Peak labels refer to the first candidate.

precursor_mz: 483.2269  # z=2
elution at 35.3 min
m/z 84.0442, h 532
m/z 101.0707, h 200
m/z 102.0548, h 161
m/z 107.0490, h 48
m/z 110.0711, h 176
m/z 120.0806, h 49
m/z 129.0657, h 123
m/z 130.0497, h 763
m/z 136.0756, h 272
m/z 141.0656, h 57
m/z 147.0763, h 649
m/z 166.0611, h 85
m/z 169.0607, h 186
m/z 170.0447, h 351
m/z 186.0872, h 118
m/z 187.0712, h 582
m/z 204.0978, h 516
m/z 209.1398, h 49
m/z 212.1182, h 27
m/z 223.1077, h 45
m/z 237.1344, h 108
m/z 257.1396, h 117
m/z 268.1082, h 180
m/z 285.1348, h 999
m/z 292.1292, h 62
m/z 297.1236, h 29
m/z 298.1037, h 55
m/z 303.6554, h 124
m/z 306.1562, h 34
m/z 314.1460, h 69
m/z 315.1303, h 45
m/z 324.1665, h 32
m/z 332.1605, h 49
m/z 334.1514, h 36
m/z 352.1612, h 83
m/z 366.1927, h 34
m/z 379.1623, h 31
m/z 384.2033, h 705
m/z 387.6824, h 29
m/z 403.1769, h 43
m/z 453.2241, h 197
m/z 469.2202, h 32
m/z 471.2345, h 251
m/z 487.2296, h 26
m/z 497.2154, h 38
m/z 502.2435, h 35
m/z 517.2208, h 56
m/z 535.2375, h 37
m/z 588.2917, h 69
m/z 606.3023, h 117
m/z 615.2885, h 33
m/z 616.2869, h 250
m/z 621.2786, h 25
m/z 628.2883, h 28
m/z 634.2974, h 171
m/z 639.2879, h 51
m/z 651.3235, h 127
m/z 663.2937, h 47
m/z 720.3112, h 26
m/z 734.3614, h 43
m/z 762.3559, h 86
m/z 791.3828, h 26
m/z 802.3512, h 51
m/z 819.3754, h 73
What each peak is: 147.0763 -> y1+ +Q; 204.0978 -> y2+ +G; 285.1348 -> b2+ +FH; 384.2033 -> b3+ +V; 471.2345 -> b4+ +S; 634.2974 -> b5+ +Y; 762.3559 -> b6+ +Q; 819.3754 -> b7+ +G; 129.0657 -> y1-H2O+; 130.0497 -> y1-NH3+; 186.0872 -> y2-H2O+; 187.0712 -> y2-NH3+; 314.1460 -> y3-H2O+; 315.1303 -> y3-NH3+; 366.1927 -> b3-H2O+; 453.2241 -> b4-H2O+; 616.2869 -> b5-H2O+; 802.3512 -> b7-NH3+; 257.1396 -> a2+; 606.3023 -> a5+; 734.3614 -> a6+; 791.3828 -> a7+; 209.1398 -> internal HV-CO; 237.1344 -> internal HV; 292.1292 -> internal YQ; 306.1562 -> internal HVS-H2O; 324.1665 -> internal HVS; 379.1623 -> internal SYQ; 487.2296 -> internal HVSY; 84.0442 -> imm(Q-NH3); 101.0707 -> imm(Q); 110.0711 -> imm(H); 120.0806 -> imm(F); 136.0756 -> imm(Y)
Rank 1: FHVSYQGQ
Reliability: 99%
Mods: none; Formula: C44H60N12O13; Calculated mass: 964.4403 Da; Precursor error: -1.1 ppm; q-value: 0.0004; Precursor neutral mass: 964.439 Da; Termini: one end was not made by the enzyme; Residues whose order the peaks leave open: F1-H2

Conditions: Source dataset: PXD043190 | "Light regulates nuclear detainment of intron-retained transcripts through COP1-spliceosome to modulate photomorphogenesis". Derived from Arabidopsis thaliana. The digestion used trypsin. Run on Orbitrap Fusion, fragmented with HCD.